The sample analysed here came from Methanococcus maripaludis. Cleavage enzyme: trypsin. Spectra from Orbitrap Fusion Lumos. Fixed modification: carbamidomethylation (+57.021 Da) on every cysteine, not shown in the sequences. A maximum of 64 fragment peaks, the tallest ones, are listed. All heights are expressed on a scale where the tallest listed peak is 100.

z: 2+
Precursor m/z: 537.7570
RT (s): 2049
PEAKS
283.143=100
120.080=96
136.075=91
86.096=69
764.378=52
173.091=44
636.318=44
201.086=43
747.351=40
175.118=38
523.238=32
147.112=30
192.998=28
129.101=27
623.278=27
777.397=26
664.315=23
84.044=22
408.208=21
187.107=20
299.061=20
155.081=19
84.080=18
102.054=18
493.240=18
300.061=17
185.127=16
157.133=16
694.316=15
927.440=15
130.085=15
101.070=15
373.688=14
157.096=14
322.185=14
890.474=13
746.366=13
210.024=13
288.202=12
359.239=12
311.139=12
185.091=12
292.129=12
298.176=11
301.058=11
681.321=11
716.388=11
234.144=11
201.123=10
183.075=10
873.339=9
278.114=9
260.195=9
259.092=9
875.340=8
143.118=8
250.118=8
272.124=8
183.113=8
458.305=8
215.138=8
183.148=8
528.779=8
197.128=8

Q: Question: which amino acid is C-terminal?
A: K, lysine.

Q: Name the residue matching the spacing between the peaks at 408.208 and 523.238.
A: They sit 115.030 apart, and that matches aspartate (D) (residue mass 115.027).

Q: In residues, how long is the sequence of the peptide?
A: Residue count: 9.

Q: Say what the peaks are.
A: imm Q-NH3 (84.044), imm K-NH3 (84.080), imm L/I (86.096), imm Q (101.070), imm F (120.080), y1-H2O (129.101), y1-NH3 (130.085), imm Y (136.075), y1 (147.112), y2 (234.144), a2 (283.143), int YQ (292.129), b2 (311.139), y7-H2O²⁺ (373.688), y4 (408.208), y5 (523.238), y6 (636.318), y7-H2O (746.366), y7-NH3 (747.351), y7 (764.378), y8 (927.440)

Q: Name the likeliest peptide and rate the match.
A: FYQIDSSSK
Probability correct: 99%

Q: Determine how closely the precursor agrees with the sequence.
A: The m/z calculates to 537.7587, so the error is -3.2 ppm.

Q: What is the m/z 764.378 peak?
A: The identity of the m/z 764.378 peak is y7: the last 7 residues (QIDSSSK), charge 1+.

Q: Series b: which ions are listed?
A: b2.

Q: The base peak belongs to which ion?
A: The peak at m/z 283.143 comes from a2, that is, the first 2 residues (FY), charge 1+, minus CO.